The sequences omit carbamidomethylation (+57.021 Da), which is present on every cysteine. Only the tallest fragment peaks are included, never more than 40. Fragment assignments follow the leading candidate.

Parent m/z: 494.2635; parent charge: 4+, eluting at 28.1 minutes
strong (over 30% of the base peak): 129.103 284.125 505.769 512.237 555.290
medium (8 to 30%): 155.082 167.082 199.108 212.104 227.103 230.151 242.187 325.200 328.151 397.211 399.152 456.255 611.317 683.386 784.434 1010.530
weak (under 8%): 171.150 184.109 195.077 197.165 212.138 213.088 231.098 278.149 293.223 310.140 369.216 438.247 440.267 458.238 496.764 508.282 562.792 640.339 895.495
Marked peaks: 555.290 is y5, 512.237 is int PGEID, 505.769 is y9++, 284.125 is int PGE, 212.104 is int PN, 784.434 is y7, 1010.530 is y9, 227.103 is int PE, 611.317 is y11++, 328.151 is int PET, 230.151 is int TK, 397.211 is int PGEI, 155.082 is int PG, 683.386 is y6, 199.108 is int PE-CO, 325.200 is int PAR, 242.187 is b2, 458.238 is y4, 278.149 is y5++, 310.140 is int PET-H2O, 231.098 is y2, 213.088 is y2-H2O, 508.282 is b5-NH3, 184.109 is int PN-CO, 496.764 is y9-H2O++, 562.792 is y10++
Rank 1: LKPGEIDPNPETKPARPD (prob. 98%)
Mods: none | Mass error: +1.6 ppm | Matched intensity: 71% | Species: Homo sapiens

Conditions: The sample under study is from Homo sapiens. Fragmentation: HCD.